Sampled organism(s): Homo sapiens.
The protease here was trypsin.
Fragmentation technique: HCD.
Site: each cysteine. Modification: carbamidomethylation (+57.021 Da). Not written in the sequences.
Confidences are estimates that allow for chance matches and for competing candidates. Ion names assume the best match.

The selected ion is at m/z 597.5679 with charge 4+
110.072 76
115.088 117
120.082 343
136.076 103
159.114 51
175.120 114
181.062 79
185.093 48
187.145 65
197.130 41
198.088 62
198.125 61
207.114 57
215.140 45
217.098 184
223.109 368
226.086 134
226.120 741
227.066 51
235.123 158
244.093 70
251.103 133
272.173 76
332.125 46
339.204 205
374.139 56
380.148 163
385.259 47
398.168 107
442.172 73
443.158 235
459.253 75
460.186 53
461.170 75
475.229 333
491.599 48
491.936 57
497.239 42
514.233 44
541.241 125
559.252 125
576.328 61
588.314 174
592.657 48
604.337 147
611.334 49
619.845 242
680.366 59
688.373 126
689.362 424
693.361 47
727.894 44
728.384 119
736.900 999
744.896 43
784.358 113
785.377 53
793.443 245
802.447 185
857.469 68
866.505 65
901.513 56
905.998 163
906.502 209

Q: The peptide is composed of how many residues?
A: Number of residues: 20.

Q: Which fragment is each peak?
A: 110.072 = H immonium, 120.082 = F immonium, 175.120 = y1, 197.130 = VP internal, 198.125 = PQ-CO internal, 226.086 = b2-H2O, 226.120 = PQ internal, 227.066 = b2-NH3, 244.093 = b2, 272.173 = y2, 339.204 = PQL internal, 374.139 = b3-NH3, 385.259 = y3, 459.253 = y11+++, 460.186 = b4-H2O, 461.170 = b4-NH3, 491.599 = y12+++, 491.936 = y12+++ 13C, 559.252 = b5-H2O, 576.328 = y9++, 604.337 = y15+++, 611.334 = y10-NH3++, 619.845 = y10++, 688.373 = y11++, 727.894 = y12-H2O++, 728.384 = y12-NH3++, 736.900 = y12++, 793.443 = y13++, 857.469 = y14++, 905.998 = y15++, 906.502 = y15++ 13C

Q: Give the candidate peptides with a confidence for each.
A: {"QDFSVPQLPHSSSHWLRLPR": 0.99}